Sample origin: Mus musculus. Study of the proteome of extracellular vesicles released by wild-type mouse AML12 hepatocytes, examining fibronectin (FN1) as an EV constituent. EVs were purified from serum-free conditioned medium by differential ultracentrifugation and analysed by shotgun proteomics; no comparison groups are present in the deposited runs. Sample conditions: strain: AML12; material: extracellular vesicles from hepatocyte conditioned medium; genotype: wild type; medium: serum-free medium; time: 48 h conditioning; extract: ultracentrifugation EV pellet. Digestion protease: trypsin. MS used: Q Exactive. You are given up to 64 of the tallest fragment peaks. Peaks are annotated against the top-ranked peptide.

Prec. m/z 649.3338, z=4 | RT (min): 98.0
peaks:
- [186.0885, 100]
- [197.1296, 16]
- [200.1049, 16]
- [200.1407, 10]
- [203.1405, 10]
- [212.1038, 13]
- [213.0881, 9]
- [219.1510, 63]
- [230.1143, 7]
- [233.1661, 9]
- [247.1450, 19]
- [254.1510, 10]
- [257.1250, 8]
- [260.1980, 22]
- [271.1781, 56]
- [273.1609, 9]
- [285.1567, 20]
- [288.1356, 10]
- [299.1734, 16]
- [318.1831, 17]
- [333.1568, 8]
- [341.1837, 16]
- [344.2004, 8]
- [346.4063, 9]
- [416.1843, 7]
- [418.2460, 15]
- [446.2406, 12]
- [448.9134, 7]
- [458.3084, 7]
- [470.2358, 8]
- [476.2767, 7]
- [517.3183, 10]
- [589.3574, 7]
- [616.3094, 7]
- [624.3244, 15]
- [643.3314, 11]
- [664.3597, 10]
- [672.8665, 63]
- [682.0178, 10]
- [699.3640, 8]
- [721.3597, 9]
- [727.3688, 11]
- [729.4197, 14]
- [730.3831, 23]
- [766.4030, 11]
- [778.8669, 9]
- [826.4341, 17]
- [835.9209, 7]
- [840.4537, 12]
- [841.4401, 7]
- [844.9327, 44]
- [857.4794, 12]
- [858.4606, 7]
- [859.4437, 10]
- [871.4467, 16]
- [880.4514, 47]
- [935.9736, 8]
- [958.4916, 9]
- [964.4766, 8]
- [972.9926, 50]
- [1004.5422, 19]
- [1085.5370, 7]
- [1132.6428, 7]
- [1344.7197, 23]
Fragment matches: none made
Proposed peptide: unknown
Observed mass: 2593.306 Da